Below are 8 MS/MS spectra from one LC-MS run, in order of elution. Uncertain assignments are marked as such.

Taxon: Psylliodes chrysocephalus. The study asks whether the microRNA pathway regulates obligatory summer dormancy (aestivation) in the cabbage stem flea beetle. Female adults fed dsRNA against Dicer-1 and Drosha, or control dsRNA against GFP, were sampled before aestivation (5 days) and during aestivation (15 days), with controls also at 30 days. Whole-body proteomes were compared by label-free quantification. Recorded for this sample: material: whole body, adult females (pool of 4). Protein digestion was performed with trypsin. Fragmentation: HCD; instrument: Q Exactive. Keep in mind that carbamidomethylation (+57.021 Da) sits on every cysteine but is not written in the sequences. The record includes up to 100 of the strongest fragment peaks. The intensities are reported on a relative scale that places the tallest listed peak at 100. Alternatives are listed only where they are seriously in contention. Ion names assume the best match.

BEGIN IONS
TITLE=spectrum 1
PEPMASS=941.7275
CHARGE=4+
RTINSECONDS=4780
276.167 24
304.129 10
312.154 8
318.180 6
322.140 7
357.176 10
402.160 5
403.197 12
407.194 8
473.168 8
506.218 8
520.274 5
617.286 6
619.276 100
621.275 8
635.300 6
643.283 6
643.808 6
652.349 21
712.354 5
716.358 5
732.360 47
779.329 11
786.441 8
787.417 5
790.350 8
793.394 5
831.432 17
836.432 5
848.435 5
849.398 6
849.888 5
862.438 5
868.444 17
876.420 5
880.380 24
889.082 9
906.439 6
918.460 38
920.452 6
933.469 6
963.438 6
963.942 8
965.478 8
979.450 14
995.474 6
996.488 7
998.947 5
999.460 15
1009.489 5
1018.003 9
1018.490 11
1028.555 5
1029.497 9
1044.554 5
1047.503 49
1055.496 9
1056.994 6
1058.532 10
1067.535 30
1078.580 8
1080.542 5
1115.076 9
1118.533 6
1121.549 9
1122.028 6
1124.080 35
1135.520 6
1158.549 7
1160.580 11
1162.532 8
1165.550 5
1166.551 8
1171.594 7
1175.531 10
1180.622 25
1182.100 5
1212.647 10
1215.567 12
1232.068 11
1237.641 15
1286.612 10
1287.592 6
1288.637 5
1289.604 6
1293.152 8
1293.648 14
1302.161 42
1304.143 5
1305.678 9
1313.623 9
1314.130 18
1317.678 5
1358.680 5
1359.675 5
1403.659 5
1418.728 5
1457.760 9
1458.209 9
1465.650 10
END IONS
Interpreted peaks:
- y3 +MEK, 407.19
- y5 +PD, 619.28
- y6 +I, 732.36
- y7 +V, 831.43
- y8 +S, 918.46
- y9 +E, 1047.50
- y10 +I, 1160.58
- y12 +NE, 1403.66
- b9, 995.47
- b10 +Y, 1158.55
- b11 +Q, 1286.61
- b11++, 643.81
- b18++, 1018.00
- b19++ +V, 1067.54
- b20++ +L, 1124.08
- b21++ +L, 1180.62
- b21+++, 787.42
- b22++ +N, 1237.64
- b23++ +E, 1302.16
- b23+++, 868.44
- b24++ +I, 1358.68
- y9-H2O, 1029.50
- y21-NH3++, 1182.10
- b11-NH3++, 635.30
- b18-NH3++, 1009.49
- b19-H2O++, 1058.53
- b20-H2O++, 1115.08
- b21-H2O++, 1171.59
- b23-H2O++, 1293.15
- b23-NH3++, 1293.65
- b26-H2O++, 1457.76
- b26-NH3++, 1458.21
- int. LNE, 357.18
- int. PDME, 473.17
First choice: ETANVETHIYQPVVSHTQVLLNEIESVIPDMEK with an M+1 precursor (confidence 90%)

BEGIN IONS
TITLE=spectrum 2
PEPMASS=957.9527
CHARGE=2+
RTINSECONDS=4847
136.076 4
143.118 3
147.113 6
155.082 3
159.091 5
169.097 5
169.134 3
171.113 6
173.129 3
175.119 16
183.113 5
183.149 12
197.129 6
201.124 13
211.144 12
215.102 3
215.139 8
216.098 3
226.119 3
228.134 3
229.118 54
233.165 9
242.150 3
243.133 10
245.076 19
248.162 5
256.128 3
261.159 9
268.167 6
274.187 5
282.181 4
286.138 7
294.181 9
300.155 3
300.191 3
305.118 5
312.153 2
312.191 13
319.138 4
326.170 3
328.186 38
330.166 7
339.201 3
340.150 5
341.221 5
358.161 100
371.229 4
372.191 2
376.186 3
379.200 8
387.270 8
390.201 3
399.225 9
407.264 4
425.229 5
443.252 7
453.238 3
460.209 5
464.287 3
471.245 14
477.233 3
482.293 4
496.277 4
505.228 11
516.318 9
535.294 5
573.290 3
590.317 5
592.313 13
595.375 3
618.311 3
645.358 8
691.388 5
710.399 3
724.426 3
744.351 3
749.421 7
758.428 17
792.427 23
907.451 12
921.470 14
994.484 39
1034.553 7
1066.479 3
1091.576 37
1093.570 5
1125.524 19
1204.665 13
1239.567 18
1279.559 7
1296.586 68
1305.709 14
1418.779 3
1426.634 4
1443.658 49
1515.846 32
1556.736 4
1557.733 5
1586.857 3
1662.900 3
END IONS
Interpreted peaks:
- y1 +R, 175.12
- y2 +V, 274.19
- y3 +L, 387.27
- y4 +E, 516.32
- y5 +E, 645.36
- y6 +F, 792.43
- y7 +D, 907.45
- y8 +S, 994.48
- y9 +M, 1125.52
- y10 +N, 1239.57
- y11 +G, 1296.59
- y12 +F, 1443.66
- y13 +L, 1556.74
- b2 +ID, 229.12
- b3 +E, 358.16
- b4 +L, 471.25
- b5 +F, 618.31
- y11-NH3, 1279.56
- y12-NH3, 1426.63
- b3-H2O, 340.15
- b4-H2O, 453.24
- a2, 201.12
- a3, 330.17
- a4, 443.25
- a5, 590.32
- int. EL-CO, 215.14
- int. LF-CO, 233.17
- int. EL, 243.13
- int. DE, 245.08
- int. LF, 261.16
- int. FGN, 319.14
- int. ELF-H2O, 372.19
- int. ELF, 390.20
- int. DELF, 505.23
- y13 iso1, 1557.73
First choice: IDELFGNMSDFEELVR with an M+1 precursor (confidence 99%)

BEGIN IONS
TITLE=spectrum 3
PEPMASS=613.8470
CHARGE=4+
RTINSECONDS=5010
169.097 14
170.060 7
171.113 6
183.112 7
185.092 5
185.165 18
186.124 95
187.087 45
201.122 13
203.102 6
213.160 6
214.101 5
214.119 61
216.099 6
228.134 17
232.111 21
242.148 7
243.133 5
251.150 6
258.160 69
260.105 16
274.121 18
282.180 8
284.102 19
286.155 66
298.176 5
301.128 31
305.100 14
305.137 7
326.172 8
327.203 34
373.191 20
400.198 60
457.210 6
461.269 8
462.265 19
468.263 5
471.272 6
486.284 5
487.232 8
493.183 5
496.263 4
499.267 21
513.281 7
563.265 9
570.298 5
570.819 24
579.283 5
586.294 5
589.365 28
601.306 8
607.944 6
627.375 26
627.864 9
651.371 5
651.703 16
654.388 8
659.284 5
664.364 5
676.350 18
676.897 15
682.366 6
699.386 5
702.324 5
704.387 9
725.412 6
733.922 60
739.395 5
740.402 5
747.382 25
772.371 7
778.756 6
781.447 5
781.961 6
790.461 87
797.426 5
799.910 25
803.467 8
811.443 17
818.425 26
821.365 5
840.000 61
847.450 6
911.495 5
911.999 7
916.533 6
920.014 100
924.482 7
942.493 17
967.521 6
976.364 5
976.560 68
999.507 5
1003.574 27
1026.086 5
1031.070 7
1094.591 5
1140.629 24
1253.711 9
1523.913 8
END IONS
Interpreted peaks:
- y4, 461.27
- y5 +K, 589.37
- y6 +D, 704.39
- y7 +V, 803.47
- y8 +L, 916.53
- y9 +S, 1003.57
- y10 +H, 1140.63
- y10++, 570.82
- y11 +L, 1253.71
- y11++, 627.38
- y12++ +V, 676.90
- y13++ +N, 733.92
- y14++ +L, 790.46
- y15++ +V, 840.00
- y16++ +C, 920.01
- y17++ +L, 976.56
- y17+++, 651.37
- y18++ +V, 1026.09
- b2 +VW, 286.16
- b3 +N, 400.20
- b4 +V, 499.27
- b6 +LC, 772.37
- y13-NH3++, 725.41
- y14-H2O++, 781.45
- y14-NH3++, 781.96
- y16-NH3++, 911.50
- b8-NH3, 967.52
- a2, 258.16
- a4, 471.27
- int. SL-H2O, 183.11
- int. VL-CO, 185.17
- int. NV-CO, 186.12
- int. SL, 201.12
- int. VL, 213.16
- int. NV, 214.12
- int. LN, 228.13
- int. CV-CO, 232.11
- int. LH, 251.15
- int. CV, 260.11
- int. LC, 274.12
- int. WN, 301.13
- int. NVL, 327.20
- int. VLC, 373.19
- int. NVLC, 487.23
- int. WNVL, 513.28
- y17+++ iso1, 651.70
- y16-NH3++ iso1, 912.00
First choice: VWNVLCVLNVLHSLVDKSNIK with an M+2 precursor (confidence 99%)

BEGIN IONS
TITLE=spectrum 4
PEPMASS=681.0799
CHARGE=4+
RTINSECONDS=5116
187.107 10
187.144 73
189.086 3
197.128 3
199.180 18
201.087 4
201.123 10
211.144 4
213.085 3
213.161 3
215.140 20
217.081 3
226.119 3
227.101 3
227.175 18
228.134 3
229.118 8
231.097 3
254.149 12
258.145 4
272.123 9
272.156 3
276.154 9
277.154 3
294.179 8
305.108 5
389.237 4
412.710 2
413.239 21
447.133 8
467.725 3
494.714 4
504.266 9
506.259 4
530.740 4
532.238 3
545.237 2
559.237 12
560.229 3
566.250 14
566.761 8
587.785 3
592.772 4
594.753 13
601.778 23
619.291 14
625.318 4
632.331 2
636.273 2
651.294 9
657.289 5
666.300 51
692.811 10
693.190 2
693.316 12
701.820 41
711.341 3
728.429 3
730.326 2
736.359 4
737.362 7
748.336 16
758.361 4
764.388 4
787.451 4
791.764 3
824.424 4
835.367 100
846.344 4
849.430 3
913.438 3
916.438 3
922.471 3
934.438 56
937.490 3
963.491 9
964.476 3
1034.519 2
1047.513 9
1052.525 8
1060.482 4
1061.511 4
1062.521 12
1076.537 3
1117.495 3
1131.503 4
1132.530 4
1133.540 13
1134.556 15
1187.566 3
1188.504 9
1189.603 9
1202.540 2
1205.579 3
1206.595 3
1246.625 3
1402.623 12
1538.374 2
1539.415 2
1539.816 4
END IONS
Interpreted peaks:
- y2 +EK, 276.15
- y3 +L, 389.24
- y4 +D, 504.27
- y5 +D, 619.29
- y6 +E, 748.34
- y7 +S, 835.37
- y8 +V, 934.44
- y8++, 467.73
- y9 +L, 1047.51
- y10 +S, 1134.56
- y11 +A, 1205.58
- y19++, 1034.52
- b2 +TI, 215.14
- b3 +G, 272.16
- b8, 913.44
- b9 +M[+15.9949], 1060.48
- b9++, 530.74
- b10 +A, 1131.50
- b10++, 566.25
- b11 +A, 1202.54
- b11++, 601.78
- b12++ +E, 666.30
- b13 +A, 1402.62
- b13++, 701.82
- b14++ +L, 758.36
- y2-H2O, 258.15
- y6-H2O, 730.33
- y8-H2O, 916.44
- y11-H2O, 1187.57
- b2-H2O, 197.13
- b3-H2O, 254.15
- b11-H2O++, 592.77
- b12-H2O++, 657.29
- b13-H2O++, 692.81
- a2, 187.14
- int. VS, 187.11
- int. SE-CO, 189.09
- int. AE, 201.09
- int. SL, 201.12
- int. LV, 213.16
- int. SE, 217.08
- int. DL, 229.12
- int. AAE, 272.12
- int. SEDD, 447.13
- b13-H2O++ iso1, 693.32
First choice: TIGEDHFLM[+15.9949]AAEALASLVSEDDLEK with an M+1 precursor (confidence 99%)

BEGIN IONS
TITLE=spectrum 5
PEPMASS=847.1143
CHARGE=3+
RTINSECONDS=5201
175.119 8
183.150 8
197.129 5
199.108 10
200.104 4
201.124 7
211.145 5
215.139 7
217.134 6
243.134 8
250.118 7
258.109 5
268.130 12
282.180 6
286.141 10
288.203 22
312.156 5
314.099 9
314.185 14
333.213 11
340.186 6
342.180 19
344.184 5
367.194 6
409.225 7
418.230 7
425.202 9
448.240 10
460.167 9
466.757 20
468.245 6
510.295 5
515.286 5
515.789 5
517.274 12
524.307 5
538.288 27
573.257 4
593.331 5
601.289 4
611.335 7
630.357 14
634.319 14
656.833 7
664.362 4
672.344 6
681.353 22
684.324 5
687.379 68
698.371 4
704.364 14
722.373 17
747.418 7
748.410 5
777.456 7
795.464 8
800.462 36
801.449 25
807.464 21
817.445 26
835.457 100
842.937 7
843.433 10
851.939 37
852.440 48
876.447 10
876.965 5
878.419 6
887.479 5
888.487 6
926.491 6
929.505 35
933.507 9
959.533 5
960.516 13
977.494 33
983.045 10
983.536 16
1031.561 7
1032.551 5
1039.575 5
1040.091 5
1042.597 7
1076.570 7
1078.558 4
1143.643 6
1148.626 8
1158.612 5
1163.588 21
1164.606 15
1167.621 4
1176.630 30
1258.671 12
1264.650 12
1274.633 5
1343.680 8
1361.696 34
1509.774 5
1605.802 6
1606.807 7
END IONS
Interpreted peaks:
- y7, 801.45
- y15++, 876.97
- y16++ +L, 933.51
- y17++ +V, 983.05
- y18++ +I, 1039.58
- b4, 460.17
- b5 +I, 573.26
- y6-NH3++, 344.18
- b3-H2O, 314.10
First choice: DSEQIVLSIIEHCLVPVSIEEK with an M+2 precursor (confidence 55%)

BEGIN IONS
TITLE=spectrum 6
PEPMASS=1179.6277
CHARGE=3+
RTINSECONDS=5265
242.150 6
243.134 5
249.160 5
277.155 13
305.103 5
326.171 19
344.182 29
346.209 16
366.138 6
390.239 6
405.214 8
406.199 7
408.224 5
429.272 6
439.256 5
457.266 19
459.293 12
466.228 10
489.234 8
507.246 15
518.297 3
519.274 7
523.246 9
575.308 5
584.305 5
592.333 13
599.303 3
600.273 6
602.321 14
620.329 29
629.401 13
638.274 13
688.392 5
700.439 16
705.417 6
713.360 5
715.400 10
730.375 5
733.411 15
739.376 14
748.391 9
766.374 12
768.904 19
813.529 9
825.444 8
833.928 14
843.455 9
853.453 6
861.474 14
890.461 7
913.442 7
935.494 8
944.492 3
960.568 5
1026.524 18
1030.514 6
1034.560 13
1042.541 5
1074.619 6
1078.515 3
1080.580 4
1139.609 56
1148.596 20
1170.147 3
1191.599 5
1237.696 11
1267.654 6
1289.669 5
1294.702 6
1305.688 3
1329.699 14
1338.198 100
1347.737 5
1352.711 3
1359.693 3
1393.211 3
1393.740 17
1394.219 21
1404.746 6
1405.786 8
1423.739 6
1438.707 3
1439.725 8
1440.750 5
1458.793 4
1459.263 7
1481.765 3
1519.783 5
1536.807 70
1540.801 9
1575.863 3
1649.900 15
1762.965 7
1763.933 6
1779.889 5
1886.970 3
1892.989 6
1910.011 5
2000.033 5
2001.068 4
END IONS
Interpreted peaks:
- y4, 346.21
- y5 +I, 459.29
- y7 +GI, 629.40
- y8 +A, 700.44
- y9 +I, 813.53
- y11 +NF, 1074.62
- y12 +Y, 1237.70
- y13 +D, 1352.71
- y14 +S, 1439.73
- y15 +P, 1536.81
- y15++, 768.90
- y16 +L, 1649.90
- y16++, 825.44
- y17 +L, 1762.97
- y18 +F, 1910.01
- y24++, 1289.67
- y25++ +P, 1338.20
- y27++ +LQ, 1458.79
- b3 +LTE, 344.18
- b4 +L, 457.27
- b5 +Y, 620.33
- b6 +L, 733.41
- b7 +Q, 861.47
- b16, 1886.97
- y15-NH3, 1519.78
- y18-NH3, 1892.99
- y25-NH3++, 1329.70
- y26-H2O++, 1393.21
- y26-NH3++, 1393.74
- b3-H2O, 326.17
- b4-H2O, 439.26
- b5-H2O, 602.32
- b6-H2O, 715.40
- b7-H2O, 843.46
- b16-NH3++, 935.49
- a4, 429.27
- a5, 592.33
- a6, 705.42
- int. LQ, 242.15
- int. EL, 243.13
- int. LY-CO, 249.16
- int. LY, 277.16
- int. LYL, 390.24
- int. YLQ, 405.21
- int. ELY, 406.20
- int. PPNV, 408.22
- int. TELY, 507.25
- int. LYLQ, 518.30
- int. PPNVDD, 638.27
First choice: LTELYLQPPNVDDKFLLPSDYNFIAGIIGAAK with an M+1 precursor (confidence 75%); LTELYLQPPN[+0.9840]VDDKFLLPSDYNFIAGIIGAAK (confidence 15%)
Either deamidation, or the instrument picked a heavier isotope.

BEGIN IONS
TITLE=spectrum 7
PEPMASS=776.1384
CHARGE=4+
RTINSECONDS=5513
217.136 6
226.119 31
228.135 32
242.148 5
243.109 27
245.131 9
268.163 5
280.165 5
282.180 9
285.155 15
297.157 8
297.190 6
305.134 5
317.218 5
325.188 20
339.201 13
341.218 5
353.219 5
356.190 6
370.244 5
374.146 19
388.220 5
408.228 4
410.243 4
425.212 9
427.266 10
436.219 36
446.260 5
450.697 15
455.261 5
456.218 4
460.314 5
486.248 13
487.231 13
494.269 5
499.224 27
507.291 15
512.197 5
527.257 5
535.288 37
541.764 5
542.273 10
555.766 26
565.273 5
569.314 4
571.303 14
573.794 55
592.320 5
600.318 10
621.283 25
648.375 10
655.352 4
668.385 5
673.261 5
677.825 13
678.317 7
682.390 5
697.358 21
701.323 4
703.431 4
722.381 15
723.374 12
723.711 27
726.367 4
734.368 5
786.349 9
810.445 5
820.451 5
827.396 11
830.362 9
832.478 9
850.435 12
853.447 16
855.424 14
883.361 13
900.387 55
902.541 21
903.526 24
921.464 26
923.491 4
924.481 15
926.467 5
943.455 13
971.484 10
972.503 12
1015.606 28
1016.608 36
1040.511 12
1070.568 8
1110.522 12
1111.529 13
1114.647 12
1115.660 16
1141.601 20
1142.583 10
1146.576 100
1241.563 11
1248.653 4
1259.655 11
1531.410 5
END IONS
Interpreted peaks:
- y3 +IGK, 317.22
- y4 +E, 446.26
- y7 +QFE, 850.44
- y8 +A, 921.46
- y10 +PQ, 1146.58
- y10++, 573.79
- y11 +L, 1259.66
- b7, 673.26
- b8 +I, 786.35
- b9 +N, 900.39
- b11 +PL, 1110.52
- b12 +M, 1241.56
- y10-NH3++, 565.27
- y22-H2O++, 1248.65
- b9-NH3, 883.36
- int. NAG, 243.11
- int. PQA, 297.16
- int. INP, 325.19
- int. LPQ, 339.20
- int. LIN, 341.22
- int. INQ, 356.19
- int. NQM, 374.15
- int. PQAQ, 425.21
- int. INQM, 487.23
- int. PQAQFE, 701.32
- b11 iso1, 1111.53
First choice: MPDNAGSINPLMLINQMLPQAQFEEIGK with an M+2 precursor (confidence 85%)

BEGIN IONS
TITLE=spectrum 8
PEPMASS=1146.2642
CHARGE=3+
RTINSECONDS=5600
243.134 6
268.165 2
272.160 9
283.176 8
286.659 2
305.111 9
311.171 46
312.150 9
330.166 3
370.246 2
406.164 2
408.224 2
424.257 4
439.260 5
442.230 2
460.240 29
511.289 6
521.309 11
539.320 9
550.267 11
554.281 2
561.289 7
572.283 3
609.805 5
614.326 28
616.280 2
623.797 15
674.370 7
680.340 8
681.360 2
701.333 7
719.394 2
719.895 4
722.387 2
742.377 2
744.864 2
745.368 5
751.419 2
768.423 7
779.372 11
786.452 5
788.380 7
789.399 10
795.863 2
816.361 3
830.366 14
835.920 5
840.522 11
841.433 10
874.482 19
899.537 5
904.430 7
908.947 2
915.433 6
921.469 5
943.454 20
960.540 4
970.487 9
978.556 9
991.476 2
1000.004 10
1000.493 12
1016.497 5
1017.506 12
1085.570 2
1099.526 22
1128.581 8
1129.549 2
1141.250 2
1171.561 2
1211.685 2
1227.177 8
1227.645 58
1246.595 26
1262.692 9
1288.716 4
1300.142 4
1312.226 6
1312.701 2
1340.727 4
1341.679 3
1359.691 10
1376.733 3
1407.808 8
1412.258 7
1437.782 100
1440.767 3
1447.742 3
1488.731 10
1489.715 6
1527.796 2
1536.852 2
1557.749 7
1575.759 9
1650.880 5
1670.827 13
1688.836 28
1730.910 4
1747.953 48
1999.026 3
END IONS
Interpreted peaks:
- y4, 460.24
- y5 +T, 561.29
- y6 +L, 674.37
- y7 +D, 789.40
- y8 +D, 904.43
- y9 +L, 1017.51
- y11 +PI, 1227.65
- y12 +I, 1340.73
- y13 +P, 1437.78
- y13++, 719.39
- y14 +V, 1536.85
- y15 +N, 1650.88
- y16 +P, 1747.95
- y16++, 874.48
- b3 +KQI, 370.25
- b6 +EDQ, 742.38
- b7 +V, 841.43
- b8 +E, 970.49
- b9 +E, 1099.53
- b9++, 550.27
- b10 +F, 1246.60
- b10++, 623.80
- b11 +L, 1359.69
- b11++, 680.34
- b12 +E, 1488.73
- b12++, 744.86
- b13 +S, 1575.76
- b13++, 788.38
- b14 +L, 1688.84
- b17 +PNV, 1999.03
- b17++, 1000.00
- y4-H2O, 442.23
- y9-NH3, 1000.49
- y16-NH3, 1730.91
- b11-H2O, 1341.68
- b13-H2O, 1557.75
- b13-H2O++, 779.37
- b14-H2O, 1670.83
- b14-H2O++, 835.92
- b17-NH3++, 991.48
- int. IE, 243.13
- int. PNV, 311.17
- int. LES, 330.17
- int. EEF, 406.16
- int. PNVP, 408.22
- int. LPNV, 424.26
- int. PNVPI, 521.31
- int. PILDD, 554.28
- y13++ iso1, 719.90
- b12++ iso1, 745.37
First choice: KQIEDQVEEFLESLPNVPIPILDDLTPSEK with an M+1 precursor (confidence 99%)